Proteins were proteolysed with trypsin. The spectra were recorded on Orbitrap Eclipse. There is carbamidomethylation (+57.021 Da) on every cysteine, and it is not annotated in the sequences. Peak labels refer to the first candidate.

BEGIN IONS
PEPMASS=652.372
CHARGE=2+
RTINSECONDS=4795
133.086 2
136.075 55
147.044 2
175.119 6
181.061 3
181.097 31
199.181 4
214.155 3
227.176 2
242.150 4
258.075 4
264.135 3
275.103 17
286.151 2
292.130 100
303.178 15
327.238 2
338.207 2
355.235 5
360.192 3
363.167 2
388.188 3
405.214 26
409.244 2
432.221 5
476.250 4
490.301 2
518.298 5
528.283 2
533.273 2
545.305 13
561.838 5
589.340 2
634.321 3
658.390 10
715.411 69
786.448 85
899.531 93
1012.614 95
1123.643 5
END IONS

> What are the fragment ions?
{"175.119": "y1", "303.178": "y2", "432.221": "y3", "545.305": "y4", "658.390": "y5", "715.411": "y6", "786.448": "y7", "899.531": "y8", "1012.614": "y9", "292.130": "b2", "405.214": "b3", "518.298": "b4", "589.340": "b5", "286.151": "y2-NH3", "528.283": "y4-NH3", "1123.643": "y10-NH3", "561.838": "y10-H2O^2", "275.103": "b2-NH3", "388.188": "b3-NH3", "264.135": "a2", "490.301": "a4", "199.181": "int(IL-CO)", "214.155": "int(QI-CO)", "227.176": "int(IL)", "242.150": "int(QI)", "355.235": "int(QIL)", "136.075": "Imm-Y"}

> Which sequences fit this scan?
YQILAGIIEQR
Certainty: 0.99
Alternatives: n/a

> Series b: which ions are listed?
b2, b3, b4 and b5.

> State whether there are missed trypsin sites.
No site was missed.

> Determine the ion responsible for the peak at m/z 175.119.
The peak at m/z 175.119 is assigned to y1, which represents the last residue (R), charge 1+.